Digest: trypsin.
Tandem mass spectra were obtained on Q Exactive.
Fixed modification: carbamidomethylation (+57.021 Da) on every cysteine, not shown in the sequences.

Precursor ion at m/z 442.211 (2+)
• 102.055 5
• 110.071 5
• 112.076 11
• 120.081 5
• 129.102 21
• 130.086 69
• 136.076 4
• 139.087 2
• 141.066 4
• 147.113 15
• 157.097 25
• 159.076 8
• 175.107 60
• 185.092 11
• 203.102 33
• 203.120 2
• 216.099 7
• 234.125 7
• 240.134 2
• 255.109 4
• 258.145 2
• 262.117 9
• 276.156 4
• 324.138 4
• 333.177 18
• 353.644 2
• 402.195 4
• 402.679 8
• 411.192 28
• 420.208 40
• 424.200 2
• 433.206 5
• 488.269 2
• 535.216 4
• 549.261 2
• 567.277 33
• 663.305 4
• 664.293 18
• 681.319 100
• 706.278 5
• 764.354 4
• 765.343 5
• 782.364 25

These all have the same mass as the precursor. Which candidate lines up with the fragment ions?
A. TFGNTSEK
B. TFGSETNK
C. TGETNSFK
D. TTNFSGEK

D, that is, TTNFSGEK.

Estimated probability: 0.99
Fragment ions: 102.055 (immonium E), 120.081 (immonium F), 129.102 (y(1)-H2O), 130.086 (y(1)-NH3), 147.113 (y(1)), 175.107 (a(2)), 185.092 (b(2)-H2O), 203.102 (b(2)), 216.099 (int TN), 234.125 (int NF-CO), 258.145 (y(2)-H2O), 262.117 (int NF), 276.156 (y(2)), 333.177 (y(3)), 402.195 (y(4)-H2O), 420.208 (y(4)), 433.206 (p-H2O++), 549.261 (y(5)-H2O), 567.277 (y(5)), 663.305 (y(6)-H2O), 664.293 (y(6)-NH3), 681.319 (y(6)), 764.354 (y(7)-H2O), 765.343 (y(7)-NH3), 782.364 (y(7))